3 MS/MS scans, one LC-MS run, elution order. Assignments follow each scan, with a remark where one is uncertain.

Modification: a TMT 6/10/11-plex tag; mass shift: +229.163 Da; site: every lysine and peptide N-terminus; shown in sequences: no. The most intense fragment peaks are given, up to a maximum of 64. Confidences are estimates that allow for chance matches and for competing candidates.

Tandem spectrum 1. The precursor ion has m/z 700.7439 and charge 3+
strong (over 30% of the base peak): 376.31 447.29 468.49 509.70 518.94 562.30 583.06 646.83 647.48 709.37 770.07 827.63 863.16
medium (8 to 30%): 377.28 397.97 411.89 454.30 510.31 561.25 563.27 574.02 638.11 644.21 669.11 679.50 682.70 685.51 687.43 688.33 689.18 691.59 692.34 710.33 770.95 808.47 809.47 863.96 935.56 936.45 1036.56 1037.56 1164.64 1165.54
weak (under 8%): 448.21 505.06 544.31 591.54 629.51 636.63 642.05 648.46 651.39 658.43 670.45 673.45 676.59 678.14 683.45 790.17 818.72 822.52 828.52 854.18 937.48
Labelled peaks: {"y1": 376.31, "y1 isotope": 377.28, "b6^2+": 411.89, "y2": 447.29, "y2 isotope": 448.21, "b7^2+": 468.49, "b8-18^2+": 509.70, "b8^2+": 518.94, "y3-18": 544.31, "y3": 562.30, "y3 isotope": 563.27, "b9-18^2+": 574.02, "b9^2+": 583.06, "b10^2+": 646.83, "b11-18^2+": 687.43, "y4": 709.37, "y4 isotope": 710.33, "b12^2+": 770.07, "y5": 808.47, "y5 isotope": 809.47, "b6": 822.52, "b13^2+": 827.63, "b14^2+": 863.16, "b7": 935.56, "y6": 936.45, "y6 isotope": 937.48, "b8": 1036.56, "b8 isotope": 1037.56, "b9": 1164.64}
Possible identities: {"ALT[Dehydrated]VPELTQQVFDAK": "tentative", "ALTVPE[Dehydrated]LTQQVFDAK": "speculative"}

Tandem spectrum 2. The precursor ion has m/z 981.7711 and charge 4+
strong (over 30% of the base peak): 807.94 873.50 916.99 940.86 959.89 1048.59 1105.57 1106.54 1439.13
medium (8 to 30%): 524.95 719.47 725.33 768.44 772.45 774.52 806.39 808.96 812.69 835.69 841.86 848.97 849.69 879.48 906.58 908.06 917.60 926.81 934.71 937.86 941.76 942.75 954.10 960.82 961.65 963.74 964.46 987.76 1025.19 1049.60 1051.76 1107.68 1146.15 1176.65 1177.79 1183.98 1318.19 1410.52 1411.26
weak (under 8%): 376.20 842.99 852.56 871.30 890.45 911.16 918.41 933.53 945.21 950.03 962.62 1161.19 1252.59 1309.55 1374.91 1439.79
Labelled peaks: {"y1": 376.20, "y7^2+": 524.95, "b11^2+": 772.45, "y5": 852.56, "y6-18": 933.53, "b14^2+": 937.86, "b15^2+": 987.76, "y7": 1048.59, "y7 isotope": 1049.60, "b16^2+": 1051.76, "y8": 1105.57, "y8 isotope": 1106.54, "y9": 1176.65, "y9 isotope": 1177.79, "b20-18^2+": 1252.59, "b21^2+": 1318.19, "b23^2+": 1410.52, "b24^2+": 1439.13}
Possible identities: {"GYADS[Phospho]PSKAGAAPYVQAFDSLLAGPVAEYLK": "tentative", "GY[Phospho]ADSPSKAGAAPYVQAFDSLLAGPVAEYLK": "speculative", "GYADSPS[Phospho]KAGAAPYVQAFDSLLAGPVAEYLK": "speculative"}

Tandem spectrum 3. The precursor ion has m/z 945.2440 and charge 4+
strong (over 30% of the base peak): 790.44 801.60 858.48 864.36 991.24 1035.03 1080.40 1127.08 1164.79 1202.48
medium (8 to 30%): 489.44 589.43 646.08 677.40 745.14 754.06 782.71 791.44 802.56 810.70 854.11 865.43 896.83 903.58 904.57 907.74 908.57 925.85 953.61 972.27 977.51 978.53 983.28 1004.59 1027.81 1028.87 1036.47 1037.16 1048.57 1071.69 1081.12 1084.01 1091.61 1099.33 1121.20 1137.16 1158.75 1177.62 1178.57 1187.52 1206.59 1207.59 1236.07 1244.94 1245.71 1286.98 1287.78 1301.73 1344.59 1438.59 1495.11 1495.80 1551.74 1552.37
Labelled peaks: {"y5": 677.40, "y11^2+": 782.71, "y6": 790.44, "y6 isotope": 791.44, "b14^2+": 854.11, "b6": 864.36, "b6 isotope": 865.43, "y7": 903.58, "y7 isotope": 904.57, "y13^2+": 907.74, "y14^2+ or y23^3+": 972.27, "b7": 977.51, "b7 isotope": 978.53, "b16^2+": 983.28, "y8": 1004.59, "y15^2+": 1036.47, "b8": 1048.57, "y16^2+": 1080.40, "y9": 1091.61, "b9": 1177.62, "y18^2+": 1187.52, "y10": 1206.59, "y10 isotope": 1207.59, "y19^2+": 1244.94, "b19^2+": 1286.98, "b20^2+": 1344.59, "b22^2+": 1438.59, "b23^2+": 1495.11, "b24^2+": 1551.74}
Possible identities: {"TAFDEAIAELDTLSEESYKDSTLIM[Oxidation]Q[Deamidated]LLR": "good"}
PTMs: oxidation on M25 and deamidation on Q26 | Formula: C160[13C]8H271N35[15N]2O58S | Bond coverage: 16 of 28 | Residues the ladder does not order: T1-A6, T12-L13, S17-Y18, M25-R29

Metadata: The sample comes from Homo sapiens. The study examines which biological processes MYDGF regulates in lung cells, following its identification as a candidate regulator in EGFR wild-type lung adenocarcinoma. Cells from a normal lung fibroblast line, an EGFR wild-type and an EGFR-mutant adenocarcinoma line were treated with control or MYDGF siRNA and compared by TMT 6-plex proteomics. All six runs are strong cation exchange fractions of one pooled TMT mix. Digestion: trypsin. Fragmentation: CID; instrument: Orbitrap Fusion Lumos. Fragment tolerance: 0.5 m/z.